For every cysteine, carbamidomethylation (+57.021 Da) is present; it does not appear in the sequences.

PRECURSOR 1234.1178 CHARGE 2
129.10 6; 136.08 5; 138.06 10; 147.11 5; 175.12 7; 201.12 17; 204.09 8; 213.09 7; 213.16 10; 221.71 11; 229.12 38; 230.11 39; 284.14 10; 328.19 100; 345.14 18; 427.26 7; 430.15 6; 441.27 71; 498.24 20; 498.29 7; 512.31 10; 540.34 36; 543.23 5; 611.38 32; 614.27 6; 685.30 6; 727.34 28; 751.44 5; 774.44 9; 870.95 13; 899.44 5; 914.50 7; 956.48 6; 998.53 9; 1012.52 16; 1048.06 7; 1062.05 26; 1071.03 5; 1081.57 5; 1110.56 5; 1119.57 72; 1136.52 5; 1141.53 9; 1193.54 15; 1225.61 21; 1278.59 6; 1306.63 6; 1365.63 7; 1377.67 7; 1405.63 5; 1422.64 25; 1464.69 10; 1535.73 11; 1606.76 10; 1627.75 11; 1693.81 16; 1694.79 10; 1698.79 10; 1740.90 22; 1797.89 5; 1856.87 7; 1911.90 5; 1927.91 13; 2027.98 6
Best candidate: DIVLVAYSALGSHREEPWVDPN, 0.99
PTMs: none
Elemental formula: C111H167N29O35
Precursor mass error: +1.3 ppm
Cleavages seen: 16 of 21
Order not shown by the fragments: D1-I2, R14-E16, P17-W18, P21-N22
Ion assignments: 230.11 [y(2) +PN] | 345.14 [y(3) +D] | 727.34 [y(6) +PWV] | 1141.53 [y(9) +REE] | 1278.59 [y(10) +H] | 1365.63 [y(11) +S] | 1422.64 [y(12) +G] | 1535.73 [y(13) +L] | 1606.76 [y(14) +A] | 1693.81 [y(15) +S] | 1856.87 [y(16) +Y] | 1927.91 [y(17) +A] | 229.12 [b(2) +DI] | 328.19 [b(3) +V] | 441.27 [b(4) +L] | 540.34 [b(5) +V] | 611.38 [b(6) +A] | 774.44 [b(7) +Y] | 1740.90 [b(16)] | 870.95 [b(16)^2] | 1012.52 [b(18)^2 +PW] | 1062.05 [b(19)^2 +V] | 1119.57 [b(20)^2 +D] | 213.09 [y(2)-17] | 1405.63 [y(12)-17] | 914.50 [b(9)-18] | 1110.56 [b(20)-18^2] | 201.12 [a(2)] | 1225.61 [precursor-17^2] | 213.16 [IV internal] | 284.14 [PW internal] | 498.24 [PWVD internal] | 136.08 [Y immonium]

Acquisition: The sample material stems from Homo sapiens. Conditions of this sample: material: bladder tissue; method: LC-MS/MS, Q Exactive HF. Which fragmentation method? HCD.